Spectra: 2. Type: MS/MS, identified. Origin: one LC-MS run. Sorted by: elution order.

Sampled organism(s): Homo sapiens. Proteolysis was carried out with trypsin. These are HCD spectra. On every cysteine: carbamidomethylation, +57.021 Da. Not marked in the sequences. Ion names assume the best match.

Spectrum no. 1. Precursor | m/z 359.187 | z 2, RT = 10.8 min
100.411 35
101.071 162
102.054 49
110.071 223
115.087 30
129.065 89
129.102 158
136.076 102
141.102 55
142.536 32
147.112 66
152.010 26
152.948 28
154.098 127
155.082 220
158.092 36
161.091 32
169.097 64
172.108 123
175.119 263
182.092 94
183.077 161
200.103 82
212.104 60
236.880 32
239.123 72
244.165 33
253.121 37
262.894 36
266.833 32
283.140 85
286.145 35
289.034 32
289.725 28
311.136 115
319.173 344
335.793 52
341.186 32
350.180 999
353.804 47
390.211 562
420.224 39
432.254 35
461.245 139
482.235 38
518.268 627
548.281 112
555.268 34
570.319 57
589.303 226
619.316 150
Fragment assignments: 175.119 (y1 +R), 319.173 (y3 +GS), 390.211 (y4 +A), 461.245 (y5 +A), 518.268 (y6 +G), 589.303 (y7 +A), 200.103 (b2 +QA), 158.092 (y1-NH3), 182.092 (b2-H2O), 183.077 (b2-NH3), 311.136 (b4-NH3), 101.071 (a1), 172.108 (a2), 350.180 (precursor-H2O++), 129.065 (internal AG)
Top candidate: QAGAAGSR [0.99]
Modified residues: none; Bond coverage: 6 of 7

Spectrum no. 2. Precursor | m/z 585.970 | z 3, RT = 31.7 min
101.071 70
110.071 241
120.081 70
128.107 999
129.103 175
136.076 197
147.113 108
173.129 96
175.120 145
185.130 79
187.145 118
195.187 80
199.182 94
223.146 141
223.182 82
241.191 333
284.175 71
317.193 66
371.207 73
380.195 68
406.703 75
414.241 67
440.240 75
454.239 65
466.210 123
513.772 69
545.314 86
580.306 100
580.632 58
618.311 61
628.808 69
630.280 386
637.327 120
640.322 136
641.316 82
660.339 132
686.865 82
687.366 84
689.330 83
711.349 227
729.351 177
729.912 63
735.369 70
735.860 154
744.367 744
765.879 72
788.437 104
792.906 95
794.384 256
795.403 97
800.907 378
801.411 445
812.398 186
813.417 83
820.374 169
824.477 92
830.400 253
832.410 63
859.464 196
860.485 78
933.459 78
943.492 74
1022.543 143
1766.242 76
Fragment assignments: 175.120 (y1 +R), 317.193 (y3 +AA), 545.314 (y5 +EV), 660.339 (y6 +D), 788.437 (y7 +K), 859.464 (y8 +A), 1022.543 (y9 +Y), 580.306 (y10++ +H), 637.327 (y11++ +N), 686.865 (y12++ +V), 744.367 (y13++ +D), 800.907 (y14++ +I), 628.808 (y11-NH3++), 735.369 (y13-H2O++), 735.860 (y13-NH3++), 711.349 (b12-H2O++), 128.107 (a1), 241.191 (a2), 466.210 (internal DVNH), 110.071 (imm H), 136.076 (imm Y), 687.366 (y12++ isotope), 801.411 (y14++ isotope)
Top candidate: (+42.01)-LIDVNHYAKDEVAAR [0.99]
Modified residues: acetylation on the N-terminus; Bond coverage: 12 of 14